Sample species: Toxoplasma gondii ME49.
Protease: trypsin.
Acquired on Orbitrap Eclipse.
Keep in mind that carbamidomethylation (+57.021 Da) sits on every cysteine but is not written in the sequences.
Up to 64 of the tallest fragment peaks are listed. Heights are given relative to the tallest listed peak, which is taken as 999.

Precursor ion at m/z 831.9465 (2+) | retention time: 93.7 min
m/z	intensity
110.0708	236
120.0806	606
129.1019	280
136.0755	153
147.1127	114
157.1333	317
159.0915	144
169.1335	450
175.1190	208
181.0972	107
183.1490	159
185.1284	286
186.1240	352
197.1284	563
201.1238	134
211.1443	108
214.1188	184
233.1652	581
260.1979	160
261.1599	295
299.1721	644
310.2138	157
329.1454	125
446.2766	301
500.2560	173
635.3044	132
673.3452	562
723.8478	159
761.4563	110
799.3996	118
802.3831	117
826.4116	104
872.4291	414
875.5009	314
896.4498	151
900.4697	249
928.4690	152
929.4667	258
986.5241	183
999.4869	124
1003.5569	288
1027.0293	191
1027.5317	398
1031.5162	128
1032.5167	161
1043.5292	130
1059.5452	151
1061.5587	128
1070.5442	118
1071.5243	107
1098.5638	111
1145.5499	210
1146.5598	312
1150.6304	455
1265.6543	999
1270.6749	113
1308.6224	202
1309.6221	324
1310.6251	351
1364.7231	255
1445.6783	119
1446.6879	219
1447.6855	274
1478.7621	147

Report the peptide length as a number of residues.
14 residues long.

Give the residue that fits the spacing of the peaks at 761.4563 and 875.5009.
The separation is 114.0446, consistent with asparagine (N) at residue mass 114.0429.

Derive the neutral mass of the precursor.
First m/z − 1.00728, then × 2: 1661.878 Da.

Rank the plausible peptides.
ALNVDFQNTTLWLK (confident, 99%)

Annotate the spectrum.
147.1127 y1, 260.1979 y2, 446.2766 y3, 761.4563 y6, 875.5009 y7, 1003.5569 y8, 1150.6304 y9, 1265.6543 y10, 1364.7231 y11, 1478.7621 y12, 185.1284 b2, 299.1721 b3, 129.1019 y1-H2O, 986.5241 y8-NH3, 157.1333 a2, 329.1454 int NVD, 120.0806 imm F, 159.0915 imm W
Probably co-isolated: IFAGVNAEKEPIPVLPTVHYNMGGIPTNWR (4+, m/z 830.94): 175.1190 y1, 261.1599 b2, 673.3452 y5, 900.4697 y8, 1031.5162 y9, 1059.5452 b10, 1145.5499 y10, 1308.6224 y11, 1445.6783 y12